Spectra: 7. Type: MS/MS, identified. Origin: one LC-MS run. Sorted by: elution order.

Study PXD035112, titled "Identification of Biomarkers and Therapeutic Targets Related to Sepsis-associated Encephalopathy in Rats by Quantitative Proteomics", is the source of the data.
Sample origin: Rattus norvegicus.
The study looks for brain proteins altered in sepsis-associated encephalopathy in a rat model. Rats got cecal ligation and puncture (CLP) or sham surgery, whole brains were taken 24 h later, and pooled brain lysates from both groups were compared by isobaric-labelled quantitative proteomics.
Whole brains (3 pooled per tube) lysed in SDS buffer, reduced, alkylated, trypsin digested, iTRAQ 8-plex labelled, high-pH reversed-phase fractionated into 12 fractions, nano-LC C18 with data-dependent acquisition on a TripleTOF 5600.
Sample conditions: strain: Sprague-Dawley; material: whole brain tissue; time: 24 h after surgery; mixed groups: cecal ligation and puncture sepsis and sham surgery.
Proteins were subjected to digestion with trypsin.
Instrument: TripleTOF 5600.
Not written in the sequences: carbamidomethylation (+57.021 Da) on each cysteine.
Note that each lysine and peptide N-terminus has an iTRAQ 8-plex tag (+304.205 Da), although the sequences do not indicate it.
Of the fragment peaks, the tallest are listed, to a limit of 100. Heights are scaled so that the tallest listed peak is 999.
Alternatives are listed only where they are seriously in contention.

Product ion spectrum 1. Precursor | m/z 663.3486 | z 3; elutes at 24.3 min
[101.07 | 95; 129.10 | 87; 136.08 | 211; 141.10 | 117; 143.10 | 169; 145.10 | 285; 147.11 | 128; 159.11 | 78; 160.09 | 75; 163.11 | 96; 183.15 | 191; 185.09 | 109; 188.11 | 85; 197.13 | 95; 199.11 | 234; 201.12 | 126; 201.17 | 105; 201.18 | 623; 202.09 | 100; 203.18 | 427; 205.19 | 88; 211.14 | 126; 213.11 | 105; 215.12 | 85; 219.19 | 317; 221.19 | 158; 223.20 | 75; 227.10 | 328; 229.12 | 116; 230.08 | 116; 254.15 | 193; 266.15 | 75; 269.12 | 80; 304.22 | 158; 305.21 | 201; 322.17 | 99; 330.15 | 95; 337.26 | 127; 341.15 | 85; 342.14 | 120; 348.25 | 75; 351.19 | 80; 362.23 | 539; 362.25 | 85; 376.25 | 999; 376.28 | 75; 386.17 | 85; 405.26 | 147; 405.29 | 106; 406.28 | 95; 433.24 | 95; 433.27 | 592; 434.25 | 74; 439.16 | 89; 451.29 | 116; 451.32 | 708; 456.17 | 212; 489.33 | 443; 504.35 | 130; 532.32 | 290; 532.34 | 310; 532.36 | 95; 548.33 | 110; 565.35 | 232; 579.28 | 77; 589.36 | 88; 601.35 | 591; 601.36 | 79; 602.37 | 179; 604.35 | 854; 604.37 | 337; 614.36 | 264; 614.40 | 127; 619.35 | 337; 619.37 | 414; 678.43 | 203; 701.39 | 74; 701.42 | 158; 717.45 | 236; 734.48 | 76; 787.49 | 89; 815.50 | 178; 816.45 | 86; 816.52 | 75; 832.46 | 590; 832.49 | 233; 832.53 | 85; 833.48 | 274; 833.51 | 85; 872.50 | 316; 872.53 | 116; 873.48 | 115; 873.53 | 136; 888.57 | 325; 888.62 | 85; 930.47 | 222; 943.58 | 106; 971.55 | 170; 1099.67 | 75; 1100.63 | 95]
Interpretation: ALDLDPENDSYK, probability 0.99
Chemical formula: C73[13C]14H138N20[15N]2O30
Mass error: -6.0 ppm
Matched intensity: 21%
Peak identities: 136.08 = imm Y; 348.25 = a1; 376.25 = b1; 451.32 = y1; 489.33 = b2; 604.37 = b3; 701.42 = y3; 717.45 = b4; 816.45 = y4; 832.46 = b5; 930.47 = y5

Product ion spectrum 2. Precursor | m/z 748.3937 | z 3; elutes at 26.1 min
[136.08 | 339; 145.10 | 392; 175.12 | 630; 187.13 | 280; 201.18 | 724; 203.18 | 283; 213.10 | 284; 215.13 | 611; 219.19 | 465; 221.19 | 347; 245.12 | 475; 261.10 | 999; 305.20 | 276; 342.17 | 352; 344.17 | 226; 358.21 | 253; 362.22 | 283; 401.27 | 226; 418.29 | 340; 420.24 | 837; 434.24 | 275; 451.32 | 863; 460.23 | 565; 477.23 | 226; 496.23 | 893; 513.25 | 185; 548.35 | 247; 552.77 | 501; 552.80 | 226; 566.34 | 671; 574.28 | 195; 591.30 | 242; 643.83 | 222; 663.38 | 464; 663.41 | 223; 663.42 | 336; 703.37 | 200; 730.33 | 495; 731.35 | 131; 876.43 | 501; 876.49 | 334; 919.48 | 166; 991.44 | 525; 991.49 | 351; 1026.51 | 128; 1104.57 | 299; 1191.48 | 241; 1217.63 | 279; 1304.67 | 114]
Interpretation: DRANDDLLSEFPDK, probability 0.99
Chemical formula: C83[13C]14H155N25[15N]2O33
Mass error: -4.4 ppm
Matched intensity: 33%
Peak identities: 420.24 = b1; 451.32 = y1; 477.23 = LSEF internal; 496.23 = b6++; 548.35 = a2; 552.77 = b7++; 566.34 = y2; 643.83 = b9-H2O++; 663.41 = y3; 876.43 = b5; 991.49 = b6; 1104.57 = b7; 1217.63 = b8; 1304.67 = b9

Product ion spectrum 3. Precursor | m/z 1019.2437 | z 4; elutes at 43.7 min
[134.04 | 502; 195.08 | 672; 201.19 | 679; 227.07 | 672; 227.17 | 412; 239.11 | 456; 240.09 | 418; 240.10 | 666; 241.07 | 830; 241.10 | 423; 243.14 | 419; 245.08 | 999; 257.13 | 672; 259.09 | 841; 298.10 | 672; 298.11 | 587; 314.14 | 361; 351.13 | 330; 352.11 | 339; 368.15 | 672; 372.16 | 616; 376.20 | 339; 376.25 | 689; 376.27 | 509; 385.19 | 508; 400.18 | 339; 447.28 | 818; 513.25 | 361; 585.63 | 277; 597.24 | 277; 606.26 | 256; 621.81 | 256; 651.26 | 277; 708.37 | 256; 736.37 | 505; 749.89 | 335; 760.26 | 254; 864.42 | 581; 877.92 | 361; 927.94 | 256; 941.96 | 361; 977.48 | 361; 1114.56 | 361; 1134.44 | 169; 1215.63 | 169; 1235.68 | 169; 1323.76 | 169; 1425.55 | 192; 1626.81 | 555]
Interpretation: AACEQLHQQQQQQQEETTAATLLLQGEEEGEED, probability 0.90
Chemical formula: C159[13C]7H265N48[15N]O68S
Mass error: +18.3 ppm
Matched intensity: 29%
Peak identities: 134.04 = y1; 245.08 = y2-H2O; 376.25 = b1; 447.28 = b2; 621.81 = b8++; 708.37 = a4; 736.37 = b4; 864.42 = b5; 877.92 = b12++; 941.96 = b13++; 1114.56 = b7; 1134.44 = y10; 1626.81 = b11

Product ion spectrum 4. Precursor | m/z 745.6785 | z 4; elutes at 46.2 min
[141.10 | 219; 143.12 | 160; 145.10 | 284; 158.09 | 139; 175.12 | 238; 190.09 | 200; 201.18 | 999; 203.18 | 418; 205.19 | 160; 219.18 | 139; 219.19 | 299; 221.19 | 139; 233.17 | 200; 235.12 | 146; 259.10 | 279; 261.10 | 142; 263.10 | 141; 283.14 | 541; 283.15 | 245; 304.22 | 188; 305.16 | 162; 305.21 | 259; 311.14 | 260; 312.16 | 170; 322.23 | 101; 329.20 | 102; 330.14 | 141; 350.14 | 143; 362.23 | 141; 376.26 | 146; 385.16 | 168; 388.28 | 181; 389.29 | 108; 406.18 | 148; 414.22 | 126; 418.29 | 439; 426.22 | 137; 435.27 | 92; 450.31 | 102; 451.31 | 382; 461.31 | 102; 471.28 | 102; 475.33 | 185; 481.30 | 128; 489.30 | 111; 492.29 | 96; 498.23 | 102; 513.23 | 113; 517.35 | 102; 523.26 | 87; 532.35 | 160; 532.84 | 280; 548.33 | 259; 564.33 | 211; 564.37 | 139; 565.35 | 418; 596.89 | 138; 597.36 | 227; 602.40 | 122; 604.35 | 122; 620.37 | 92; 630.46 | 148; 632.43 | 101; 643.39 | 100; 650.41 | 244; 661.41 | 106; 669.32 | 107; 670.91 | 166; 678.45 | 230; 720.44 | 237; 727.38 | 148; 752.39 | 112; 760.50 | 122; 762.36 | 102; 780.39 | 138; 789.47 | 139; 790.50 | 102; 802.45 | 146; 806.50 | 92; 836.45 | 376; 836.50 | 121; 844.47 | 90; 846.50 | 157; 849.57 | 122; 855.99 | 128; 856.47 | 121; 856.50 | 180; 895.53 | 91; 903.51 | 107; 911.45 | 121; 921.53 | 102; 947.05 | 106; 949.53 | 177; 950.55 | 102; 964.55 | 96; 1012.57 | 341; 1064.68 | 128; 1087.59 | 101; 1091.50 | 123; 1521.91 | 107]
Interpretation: IKVDEFVTGNLSFDQINK, probability 0.99
Chemical formula: C114[13C]21H219N32[15N]3O39
Mass error: +0.1 ppm
Matched intensity: 15%
Peak identities: 418.29 = b1; 548.33 = y2-NH3; 565.35 = y2; 661.41 = y3-NH3; 670.91 = b6++; 678.45 = y3; 720.44 = b7++; 789.47 = y4-NH3; 806.50 = y4; 856.50 = b10++; 903.51 = y5-H2O; 921.53 = y5; 1064.68 = b4; 1087.59 = b14++

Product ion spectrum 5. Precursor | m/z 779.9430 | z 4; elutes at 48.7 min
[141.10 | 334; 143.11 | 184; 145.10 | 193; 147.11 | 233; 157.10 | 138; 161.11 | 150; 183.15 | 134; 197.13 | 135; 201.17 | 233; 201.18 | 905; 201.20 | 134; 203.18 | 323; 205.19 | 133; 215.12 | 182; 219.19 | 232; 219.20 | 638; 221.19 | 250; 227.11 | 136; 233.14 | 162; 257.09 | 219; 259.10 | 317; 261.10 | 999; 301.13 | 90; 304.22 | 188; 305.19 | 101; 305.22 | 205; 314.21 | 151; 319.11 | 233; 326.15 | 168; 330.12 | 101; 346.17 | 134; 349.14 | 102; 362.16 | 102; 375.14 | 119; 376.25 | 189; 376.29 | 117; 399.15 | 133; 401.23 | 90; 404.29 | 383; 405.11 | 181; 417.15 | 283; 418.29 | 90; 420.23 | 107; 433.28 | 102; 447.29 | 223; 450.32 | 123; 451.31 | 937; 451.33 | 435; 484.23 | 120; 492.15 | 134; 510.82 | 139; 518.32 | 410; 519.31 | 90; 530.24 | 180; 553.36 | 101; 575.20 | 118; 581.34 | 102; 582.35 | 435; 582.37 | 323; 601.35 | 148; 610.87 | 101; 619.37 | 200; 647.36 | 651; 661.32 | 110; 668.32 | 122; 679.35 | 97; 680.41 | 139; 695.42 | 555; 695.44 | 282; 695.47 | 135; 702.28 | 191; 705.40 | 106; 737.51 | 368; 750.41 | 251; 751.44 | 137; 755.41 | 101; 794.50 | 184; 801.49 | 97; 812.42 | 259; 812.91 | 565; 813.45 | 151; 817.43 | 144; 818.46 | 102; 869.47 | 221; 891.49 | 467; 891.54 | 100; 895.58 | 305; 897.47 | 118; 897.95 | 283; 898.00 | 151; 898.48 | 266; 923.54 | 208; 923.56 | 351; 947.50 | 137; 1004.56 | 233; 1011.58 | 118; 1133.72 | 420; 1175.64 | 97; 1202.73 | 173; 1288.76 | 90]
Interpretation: KGEPISCEDLGVSGALTVLMK, probability 0.99
Chemical formula: C115[13C]21H234N33[15N]3O41S2
Mass error: +1.3 ppm
Matched intensity: 17%
Peak identities: 451.31 = y1; 510.82 = b4++; 582.37 = y2; 610.87 = b6++; 695.44 = y3; 737.51 = b1; 755.41 = b8++; 869.47 = b10++; 895.58 = y5; 923.56 = b3; 947.50 = b12++; 1133.72 = b5; 1202.73 = b6-H2O

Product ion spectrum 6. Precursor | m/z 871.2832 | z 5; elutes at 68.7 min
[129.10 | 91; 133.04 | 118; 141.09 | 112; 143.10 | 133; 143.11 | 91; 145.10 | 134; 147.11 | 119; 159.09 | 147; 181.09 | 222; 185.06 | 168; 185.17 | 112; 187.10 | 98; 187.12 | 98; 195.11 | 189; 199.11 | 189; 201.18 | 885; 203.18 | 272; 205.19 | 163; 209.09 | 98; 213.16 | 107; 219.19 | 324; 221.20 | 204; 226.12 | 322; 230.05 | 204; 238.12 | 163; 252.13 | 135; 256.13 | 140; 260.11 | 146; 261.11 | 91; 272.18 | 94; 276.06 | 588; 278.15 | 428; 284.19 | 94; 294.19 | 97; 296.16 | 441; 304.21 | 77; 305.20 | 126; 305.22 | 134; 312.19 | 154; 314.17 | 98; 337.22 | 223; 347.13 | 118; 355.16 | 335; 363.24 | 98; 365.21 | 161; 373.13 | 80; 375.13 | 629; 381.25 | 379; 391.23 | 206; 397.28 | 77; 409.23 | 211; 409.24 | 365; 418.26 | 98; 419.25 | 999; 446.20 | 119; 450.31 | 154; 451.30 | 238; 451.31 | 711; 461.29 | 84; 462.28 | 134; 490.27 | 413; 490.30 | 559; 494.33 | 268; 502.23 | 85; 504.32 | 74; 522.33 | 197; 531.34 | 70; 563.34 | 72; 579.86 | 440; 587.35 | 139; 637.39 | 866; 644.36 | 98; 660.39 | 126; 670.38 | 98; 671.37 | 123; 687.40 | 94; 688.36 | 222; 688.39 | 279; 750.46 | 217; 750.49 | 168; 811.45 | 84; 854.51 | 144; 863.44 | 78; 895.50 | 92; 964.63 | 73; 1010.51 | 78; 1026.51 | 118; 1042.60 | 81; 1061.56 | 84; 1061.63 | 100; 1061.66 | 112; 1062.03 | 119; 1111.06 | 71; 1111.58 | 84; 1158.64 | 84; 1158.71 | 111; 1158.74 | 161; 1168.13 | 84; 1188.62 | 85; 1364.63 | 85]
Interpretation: NAPTPQEFKEGEDAVIVCDVVSSLPPTIIWK, probability 0.90
Chemical formula: C176[13C]21H315N46[15N]3O58S
Mass error: +5.8 ppm
Matched intensity: 41%
Peak identities: 133.04 = imm C(cam); 159.09 = imm W; 278.15 = PTP-H2O internal; 296.16 = PTP internal; 312.19 = PTI internal; 373.13 = GEDA internal; 375.13 = VCD internal; 409.24 = LPPT internal; 419.25 = b1; 451.31 = y1; 490.30 = b2; 502.23 = PQEF internal; 522.33 = y6-H2O++; 531.34 = y6++; 579.86 = y7++; 587.35 = b3; 637.39 = y2; 660.39 = a4; 670.38 = b4-H2O; 671.37 = b4-NH3; 688.39 = b4; 750.49 = y3; 811.45 = b9++; 895.50 = b6-H2O; 964.63 = y5; 1061.66 = y6; 1062.03 = b14++; 1111.58 = b15++; 1158.71 = y7; 1168.13 = b16++

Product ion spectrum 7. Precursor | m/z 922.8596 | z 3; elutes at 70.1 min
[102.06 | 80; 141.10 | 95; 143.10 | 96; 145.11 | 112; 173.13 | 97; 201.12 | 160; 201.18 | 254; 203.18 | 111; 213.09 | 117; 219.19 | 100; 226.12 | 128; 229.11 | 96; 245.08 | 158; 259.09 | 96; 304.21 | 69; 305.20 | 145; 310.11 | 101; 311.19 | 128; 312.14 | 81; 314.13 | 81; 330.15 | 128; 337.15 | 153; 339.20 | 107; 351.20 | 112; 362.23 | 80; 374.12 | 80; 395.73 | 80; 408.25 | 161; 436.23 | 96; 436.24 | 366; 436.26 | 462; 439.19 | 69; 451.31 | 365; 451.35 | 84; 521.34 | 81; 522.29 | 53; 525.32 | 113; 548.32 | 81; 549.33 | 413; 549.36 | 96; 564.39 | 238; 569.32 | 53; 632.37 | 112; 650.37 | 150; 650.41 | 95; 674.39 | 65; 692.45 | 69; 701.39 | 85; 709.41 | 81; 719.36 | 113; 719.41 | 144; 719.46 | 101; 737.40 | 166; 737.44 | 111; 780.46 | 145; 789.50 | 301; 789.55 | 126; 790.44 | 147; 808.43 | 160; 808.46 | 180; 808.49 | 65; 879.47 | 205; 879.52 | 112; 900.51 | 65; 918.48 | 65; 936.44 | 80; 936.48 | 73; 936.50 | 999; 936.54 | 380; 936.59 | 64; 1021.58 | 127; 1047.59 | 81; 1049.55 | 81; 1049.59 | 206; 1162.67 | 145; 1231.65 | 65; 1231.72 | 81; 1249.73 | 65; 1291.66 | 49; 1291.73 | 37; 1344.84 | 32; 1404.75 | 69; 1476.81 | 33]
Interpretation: MITSAAGIISLLDEEEPQLK, probability 0.99
Chemical formula: C108[13C]14H208N28[15N]2O39S
Mass error: +8.1 ppm
Matched intensity: 44%
Peak identities: 339.20 = PQL internal; 436.26 = b1; 451.31 = y1; 521.34 = a2; 549.33 = b2; 564.39 = y2; 632.37 = b3-H2O; 650.37 = b3; 692.45 = y3; 709.41 = a4; 719.41 = b4-H2O; 737.40 = b4; 780.46 = a5; 789.50 = y4; 790.44 = b5-H2O; 808.46 = b5; 918.48 = b7-H2O; 936.50 = b7; 1047.59 = y6; 1049.59 = b8; 1162.67 = b9; 1231.72 = b10-H2O; 1249.73 = b10; 1291.66 = y8; 1404.75 = y9